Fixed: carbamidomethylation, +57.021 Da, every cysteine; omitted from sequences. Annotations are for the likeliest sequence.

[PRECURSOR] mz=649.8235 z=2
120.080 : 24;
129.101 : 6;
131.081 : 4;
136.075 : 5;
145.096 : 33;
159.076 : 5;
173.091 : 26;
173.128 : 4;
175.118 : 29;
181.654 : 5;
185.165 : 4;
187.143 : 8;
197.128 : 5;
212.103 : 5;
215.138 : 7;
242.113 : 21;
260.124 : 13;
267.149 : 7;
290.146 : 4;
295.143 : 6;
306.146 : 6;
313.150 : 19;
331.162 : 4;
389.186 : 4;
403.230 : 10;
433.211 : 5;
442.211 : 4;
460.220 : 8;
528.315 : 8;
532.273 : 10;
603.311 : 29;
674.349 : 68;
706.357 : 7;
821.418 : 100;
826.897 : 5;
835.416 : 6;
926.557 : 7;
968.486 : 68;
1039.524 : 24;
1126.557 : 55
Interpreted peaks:
m/z 175.118: y1 +R
m/z 290.146: y2 +D
m/z 403.230: y3 +L
m/z 532.273: y4 +E
m/z 603.311: y5 +A
m/z 674.349: y6 +A
m/z 821.418: y7 +F
m/z 968.486: y8 +F
m/z 1039.524: y9 +A
m/z 1126.557: y10 +S
m/z 173.091: b2 +TA
m/z 260.124: b3 +S
m/z 331.162: b4 +A
m/z 242.113: b3-H2O
m/z 313.150: b4-H2O
m/z 460.220: b5-H2O
m/z 145.096: a2
m/z 131.081: internal-AS-CO
m/z 159.076: internal-AS
m/z 267.149: internal-FF-CO
m/z 295.143: internal-FF
m/z 306.146: internal-SAF
m/z 120.080: immonium F
Call: TASAFFAAELDR
Conf.: very high
Mods: none
Monoisotopic mass: 1297.6303 Da
Matched intensity: 86%
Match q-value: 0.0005
Protein match: Insertion element IS6110 uncharacterized 12.0 kDa protein (Rv0795, P9WKH5)
Observed mass: 1297.632 Da
Residues whose order the peaks leave open: T1-A2

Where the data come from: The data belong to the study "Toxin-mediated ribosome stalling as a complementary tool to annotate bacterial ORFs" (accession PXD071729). Material from Mycobacterium tuberculosis H37Rv was analysed. Enzyme: trypsin. Mass spectrometer used: Orbitrap Eclipse.